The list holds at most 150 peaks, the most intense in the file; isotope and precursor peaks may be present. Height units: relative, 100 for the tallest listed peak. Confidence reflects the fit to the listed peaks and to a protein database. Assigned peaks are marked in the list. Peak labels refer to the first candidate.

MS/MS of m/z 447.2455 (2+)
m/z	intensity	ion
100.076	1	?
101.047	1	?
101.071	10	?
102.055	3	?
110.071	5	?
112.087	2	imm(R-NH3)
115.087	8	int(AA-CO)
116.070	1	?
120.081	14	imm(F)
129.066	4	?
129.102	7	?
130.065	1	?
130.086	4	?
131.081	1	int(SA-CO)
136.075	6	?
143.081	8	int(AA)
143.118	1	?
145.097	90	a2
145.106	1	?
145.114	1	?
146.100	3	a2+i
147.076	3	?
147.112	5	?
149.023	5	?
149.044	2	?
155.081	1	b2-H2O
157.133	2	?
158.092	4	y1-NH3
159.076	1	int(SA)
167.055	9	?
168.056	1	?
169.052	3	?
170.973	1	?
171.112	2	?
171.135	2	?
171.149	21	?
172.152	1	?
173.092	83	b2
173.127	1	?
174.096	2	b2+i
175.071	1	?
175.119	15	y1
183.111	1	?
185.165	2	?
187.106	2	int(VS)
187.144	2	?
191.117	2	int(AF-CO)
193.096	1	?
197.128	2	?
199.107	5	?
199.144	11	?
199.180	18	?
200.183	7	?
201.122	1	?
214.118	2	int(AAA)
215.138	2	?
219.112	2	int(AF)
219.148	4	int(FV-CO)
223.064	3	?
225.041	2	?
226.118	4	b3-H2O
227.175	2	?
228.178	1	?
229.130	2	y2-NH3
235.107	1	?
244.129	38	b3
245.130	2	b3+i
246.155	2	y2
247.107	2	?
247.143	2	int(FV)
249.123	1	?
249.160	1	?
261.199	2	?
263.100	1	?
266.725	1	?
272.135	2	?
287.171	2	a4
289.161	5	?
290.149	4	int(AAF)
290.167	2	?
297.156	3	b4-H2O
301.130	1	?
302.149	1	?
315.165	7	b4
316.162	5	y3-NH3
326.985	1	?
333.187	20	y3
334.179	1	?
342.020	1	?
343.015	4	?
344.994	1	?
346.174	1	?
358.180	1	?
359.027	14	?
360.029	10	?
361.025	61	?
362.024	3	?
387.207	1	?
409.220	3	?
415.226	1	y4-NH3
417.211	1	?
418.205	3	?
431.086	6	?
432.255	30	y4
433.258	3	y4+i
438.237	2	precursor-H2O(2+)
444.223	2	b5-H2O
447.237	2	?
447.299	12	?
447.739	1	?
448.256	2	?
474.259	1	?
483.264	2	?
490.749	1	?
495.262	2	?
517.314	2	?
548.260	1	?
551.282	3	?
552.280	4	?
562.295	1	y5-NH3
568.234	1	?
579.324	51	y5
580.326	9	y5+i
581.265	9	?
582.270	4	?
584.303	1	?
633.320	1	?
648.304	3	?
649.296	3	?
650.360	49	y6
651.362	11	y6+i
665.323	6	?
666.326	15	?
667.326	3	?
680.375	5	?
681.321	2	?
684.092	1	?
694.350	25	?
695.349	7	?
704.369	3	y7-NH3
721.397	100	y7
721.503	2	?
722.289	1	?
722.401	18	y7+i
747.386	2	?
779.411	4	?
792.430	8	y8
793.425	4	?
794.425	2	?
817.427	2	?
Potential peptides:
1. TAAAFVSAR - 99%
Molecular formula: C39H64N12O12; Calculated mass: 892.4767 Da; Error: -0.2 ppm; Cleavages seen: 8 of 8; Protein match: L-threonate dehydrogenase (AXG93_4888s1040, A0A176VKK1); Residues: 950-958; Stretches of unproven order: none

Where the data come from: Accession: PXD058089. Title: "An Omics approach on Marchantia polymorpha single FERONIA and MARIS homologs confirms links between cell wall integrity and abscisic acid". Sample origin: Marchantia polymorpha. enzyme=trypsin. Instrument and fragmentation method: Q Exactive Plus, HCD.